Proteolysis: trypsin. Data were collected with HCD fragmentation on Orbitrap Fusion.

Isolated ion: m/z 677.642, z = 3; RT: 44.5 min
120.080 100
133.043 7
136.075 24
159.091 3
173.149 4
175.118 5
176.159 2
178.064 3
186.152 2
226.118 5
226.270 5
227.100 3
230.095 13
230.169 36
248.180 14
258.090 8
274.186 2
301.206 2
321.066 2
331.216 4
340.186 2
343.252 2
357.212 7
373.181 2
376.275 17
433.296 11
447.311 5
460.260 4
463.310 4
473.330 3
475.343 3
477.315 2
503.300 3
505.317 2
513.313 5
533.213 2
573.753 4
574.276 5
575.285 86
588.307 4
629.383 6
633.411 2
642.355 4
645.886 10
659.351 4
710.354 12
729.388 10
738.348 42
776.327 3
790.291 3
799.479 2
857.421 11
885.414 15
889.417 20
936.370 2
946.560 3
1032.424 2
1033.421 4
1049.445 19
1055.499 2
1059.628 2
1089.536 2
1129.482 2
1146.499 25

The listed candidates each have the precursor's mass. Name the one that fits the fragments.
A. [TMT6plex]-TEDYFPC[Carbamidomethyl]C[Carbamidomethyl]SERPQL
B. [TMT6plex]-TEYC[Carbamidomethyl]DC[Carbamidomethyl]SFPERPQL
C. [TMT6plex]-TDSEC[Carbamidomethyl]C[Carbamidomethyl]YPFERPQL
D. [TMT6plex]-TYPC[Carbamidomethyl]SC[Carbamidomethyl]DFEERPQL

A ([TMT6plex]-TEDYFPC[Carbamidomethyl]C[Carbamidomethyl]SERPQL).

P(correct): 0.99
Fragment matches:
ion	m/z
F immonium	120.080
b3	575.285
b4	738.348
whole tag	230.169
y9	1146.499
Y immonium	136.075
y7	889.417
y8	1049.445
b5	885.414
int(PC[Carbamidomethyl]-CO)	230.095
a4	710.354
a5	857.421
y6	729.388
int(PC[Carbamidomethyl])	258.090
C(cam) immonium	133.043
y3	357.212
int(PQ)	226.118
y4	513.313
b1	331.216
b2	460.260
y5	642.355
y9^2	573.753
int(PC[Carbamidomethyl]C[Carbamidomethyl]SER)	790.291
y9-NH3	1129.482
int(C[Carbamidomethyl]C[Carbamidomethyl])	321.066
int(SER)	373.181
y3-NH3	340.186
y8-NH3	1032.424
int(C[Carbamidomethyl]SER)	533.213